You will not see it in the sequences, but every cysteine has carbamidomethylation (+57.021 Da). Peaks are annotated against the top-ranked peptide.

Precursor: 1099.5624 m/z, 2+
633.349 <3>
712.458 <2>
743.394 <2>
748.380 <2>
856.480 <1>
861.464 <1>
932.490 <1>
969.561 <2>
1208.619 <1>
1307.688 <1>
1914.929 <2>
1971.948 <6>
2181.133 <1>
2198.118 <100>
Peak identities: [(633.349, "y6"), (748.380, "y7 +D"), (861.464, "y8 +I"), (932.490, "y9 +A"), (1208.619, "y11 +FE"), (1307.688, "y12 +V"), (1914.929, "y18"), (1971.948, "y19 +G"), (2198.118, "prec")]
Proposed sequence: ILGQGSFGMVFEAIDKETGAK (90%)
Modifications: none
Molecular formula: C98H156N24O31S
Monoisotopic mass: 2197.1089 Da
Precursor error: +0.6 ppm
Share of listed intensity explained: 94%
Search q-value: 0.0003
Protein match: Serine/threonine-protein kinase 33 (Stk33, Q924X7)
Observed mass: 2197.110 Da

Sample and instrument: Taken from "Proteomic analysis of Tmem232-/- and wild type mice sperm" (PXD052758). The biological material was derived from Mus musculus. The sample was digested using trypsin. Mass spectrometer used: timsTOF Pro. Where isotope peaks gave a fragment's charge, it was converted to its singly charged m/z.